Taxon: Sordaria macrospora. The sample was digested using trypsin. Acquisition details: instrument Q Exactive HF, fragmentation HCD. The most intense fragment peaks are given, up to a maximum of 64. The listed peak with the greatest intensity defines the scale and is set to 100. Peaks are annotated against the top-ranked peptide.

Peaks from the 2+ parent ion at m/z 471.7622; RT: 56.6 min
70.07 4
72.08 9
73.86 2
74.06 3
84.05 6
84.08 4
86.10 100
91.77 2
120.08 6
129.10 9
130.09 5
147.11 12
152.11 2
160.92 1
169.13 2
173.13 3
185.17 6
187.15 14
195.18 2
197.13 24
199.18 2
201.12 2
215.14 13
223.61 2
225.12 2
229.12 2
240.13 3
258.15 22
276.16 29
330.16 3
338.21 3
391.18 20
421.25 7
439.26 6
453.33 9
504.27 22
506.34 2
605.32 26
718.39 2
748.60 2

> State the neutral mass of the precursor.
Neutral mass: 941.510 Da; formula: (m/z − 1.00728) × 2.

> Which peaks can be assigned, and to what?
{"147.11": "y(1) +K", "276.16": "y(2) +E", "391.18": "y(3) +D", "504.27": "y(4) +L", "605.32": "y(5) +T", "225.12": "b(2) +[-17.0265]-QL", "338.21": "b(3) +L", "439.26": "b(4) +T", "129.10": "y(1)-H2O", "130.09": "y(1)-NH3", "258.15": "y(2)-H2O", "421.25": "b(4)-H2O", "84.05": "a(1)", "197.13": "a(2)", "187.15": "LT-CO internal", "201.12": "LD-CO internal", "215.14": "LT internal", "229.12": "LD internal", "330.16": "TLD internal", "74.06": "immonium T", "84.08": "immonium K-NH3", "86.10": "immonium L/I"}

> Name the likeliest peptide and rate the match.
[-17.0265]-QLLTLDEK [near certain]

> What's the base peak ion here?
m/z 86.10 is labelled immonium L/I, which refers to the immonium ion of leucine or isoleucine.